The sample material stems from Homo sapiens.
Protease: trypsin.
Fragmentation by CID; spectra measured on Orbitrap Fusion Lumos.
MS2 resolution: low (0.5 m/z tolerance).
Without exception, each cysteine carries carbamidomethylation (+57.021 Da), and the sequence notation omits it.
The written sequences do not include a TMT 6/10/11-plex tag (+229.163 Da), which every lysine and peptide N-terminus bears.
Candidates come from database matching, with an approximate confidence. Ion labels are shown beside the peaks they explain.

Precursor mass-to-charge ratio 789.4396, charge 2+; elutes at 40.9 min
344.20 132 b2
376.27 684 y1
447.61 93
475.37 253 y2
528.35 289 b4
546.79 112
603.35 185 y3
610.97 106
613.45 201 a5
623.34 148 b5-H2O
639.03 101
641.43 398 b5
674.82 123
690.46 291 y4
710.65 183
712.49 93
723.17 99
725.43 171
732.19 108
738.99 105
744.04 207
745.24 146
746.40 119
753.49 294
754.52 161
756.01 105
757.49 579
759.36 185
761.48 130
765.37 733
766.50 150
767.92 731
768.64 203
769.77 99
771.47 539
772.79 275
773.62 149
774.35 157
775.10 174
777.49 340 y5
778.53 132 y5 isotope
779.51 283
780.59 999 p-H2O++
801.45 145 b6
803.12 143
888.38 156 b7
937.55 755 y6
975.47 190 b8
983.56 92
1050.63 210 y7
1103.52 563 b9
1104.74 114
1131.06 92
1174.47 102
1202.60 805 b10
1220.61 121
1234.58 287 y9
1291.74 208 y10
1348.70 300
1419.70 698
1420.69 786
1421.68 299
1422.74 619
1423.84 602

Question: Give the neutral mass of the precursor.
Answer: Neutral mass: 1576.865 Da; formula: (m/z − 1.00728) × 2.

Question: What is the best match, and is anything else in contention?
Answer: GGPSLCSSQVK
Probability: 0.99